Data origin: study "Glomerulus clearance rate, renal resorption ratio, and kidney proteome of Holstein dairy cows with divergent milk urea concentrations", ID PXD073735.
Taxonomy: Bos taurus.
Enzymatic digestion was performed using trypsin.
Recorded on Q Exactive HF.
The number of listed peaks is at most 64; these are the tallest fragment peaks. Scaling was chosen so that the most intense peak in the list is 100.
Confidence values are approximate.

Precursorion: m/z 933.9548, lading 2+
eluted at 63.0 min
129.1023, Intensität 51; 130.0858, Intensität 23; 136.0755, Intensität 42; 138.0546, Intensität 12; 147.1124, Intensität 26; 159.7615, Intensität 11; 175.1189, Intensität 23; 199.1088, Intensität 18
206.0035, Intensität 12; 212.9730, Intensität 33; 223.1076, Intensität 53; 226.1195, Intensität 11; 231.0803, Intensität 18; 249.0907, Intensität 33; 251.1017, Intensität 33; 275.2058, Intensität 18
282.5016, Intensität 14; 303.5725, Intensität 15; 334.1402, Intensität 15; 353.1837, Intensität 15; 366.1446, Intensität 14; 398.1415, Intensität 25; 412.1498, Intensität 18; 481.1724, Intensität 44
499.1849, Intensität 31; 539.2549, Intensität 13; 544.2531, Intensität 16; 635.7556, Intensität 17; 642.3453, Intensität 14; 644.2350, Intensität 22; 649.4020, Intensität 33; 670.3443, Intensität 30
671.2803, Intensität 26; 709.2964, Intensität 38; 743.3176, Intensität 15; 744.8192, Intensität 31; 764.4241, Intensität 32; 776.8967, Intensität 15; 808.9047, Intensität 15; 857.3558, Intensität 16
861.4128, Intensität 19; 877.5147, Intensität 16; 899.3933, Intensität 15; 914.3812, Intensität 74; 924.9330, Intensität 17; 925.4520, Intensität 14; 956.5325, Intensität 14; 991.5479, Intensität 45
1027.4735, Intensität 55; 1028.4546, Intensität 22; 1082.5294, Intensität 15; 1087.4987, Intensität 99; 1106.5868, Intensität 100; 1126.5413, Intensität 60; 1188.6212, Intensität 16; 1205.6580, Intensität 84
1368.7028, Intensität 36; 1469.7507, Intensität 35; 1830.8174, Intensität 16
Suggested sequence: SYM[Oxidation]TYVDNIDNFLKK
Estimated confidence: 0.99
Mods: oxidation on M3
Calculated mass: 1865.8870 Da
Intensity explained: 55%
Source protein: Sodium/potassium-transporting ATPase subunit beta (ATP1B1, G3MWR4)
Taxon: Bos taurus
Precursor neutral mass: 1865.895 Da
Residues the ladder does not order: S1-Y2, N11-L13
Annotated peaks:
129.1023, Intensität 51 [y(1)-H2O]; 130.0858, Intensität 23 [y(1)-NH3]; 136.0755, Intensität 42 [immonium Y]; 138.0546, Intensität 12 [unassigned]; 147.1124, Intensität 26 [y(1)]; 159.7615, Intensität 11 [unassigned]; 175.1189, Intensität 23 [unassigned]; 199.1088, Intensität 18 [unassigned]
206.0035, Intensität 12 [unassigned]; 212.9730, Intensität 33 [unassigned]; 223.1076, Intensität 53 [a(2)]; 226.1195, Intensität 11 [unassigned]; 231.0803, Intensität 18 [internal M[Oxidation]T-H2O]; 249.0907, Intensität 33 [internal M[Oxidation]T]; 251.1017, Intensität 33 [b(2)]; 275.2058, Intensität 18 [y(2)]
282.5016, Intensität 14 [unassigned]; 303.5725, Intensität 15 [unassigned]; 334.1402, Intensität 15 [b(3)-CH4SO]; 353.1837, Intensität 15 [unassigned]; 366.1446, Intensität 14 [unassigned]; 398.1415, Intensität 25 [b(3)]; 412.1498, Intensität 18 [internal YM[Oxidation]T]; 481.1724, Intensität 44 [b(4)-H2O]
499.1849, Intensität 31 [b(4)]; 539.2549, Intensität 13 [unassigned]; 544.2531, Intensität 16 [unassigned]; 635.7556, Intensität 17 [unassigned]; 642.3453, Intensität 14 [unassigned]; 644.2350, Intensität 22 [b(5)-H2O]; 649.4020, Intensität 33 [y(5)]; 670.3443, Intensität 30 [unassigned]
671.2803, Intensität 26 [unassigned]; 709.2964, Intensität 38 [unassigned]; 743.3176, Intensität 15 [b(6)-H2O]; 744.8192, Intensität 31 [unassigned]; 764.4241, Intensität 32 [y(6)]; 776.8967, Intensität 15 [y(13)-CH4SO++]; 808.9047, Intensität 15 [y(13)++]; 857.3558, Intensität 16 [unassigned]
861.4128, Intensität 19 [unassigned]; 877.5147, Intensität 16 [y(7)]; 899.3933, Intensität 15 [unassigned]; 914.3812, Intensität 74 [unassigned]; 924.9330, Intensität 17 [parent-H2O++]; 925.4520, Intensität 14 [parent-NH3++]; 956.5325, Intensität 14 [unassigned]; 991.5479, Intensität 45 [y(8)]
1027.4735, Intensität 55 [unassigned]; 1028.4546, Intensität 22 [unassigned]; 1082.5294, Intensität 15 [unassigned]; 1087.4987, Intensität 99 [unassigned]; 1106.5868, Intensität 100 [y(9)]; 1126.5413, Intensität 60 [unassigned]; 1188.6212, Intensität 16 [y(10)-NH3]; 1205.6580, Intensität 84 [y(10)]
1368.7028, Intensität 36 [y(11)]; 1469.7507, Intensität 35 [y(12)]; 1830.8174, Intensität 16 [unassigned]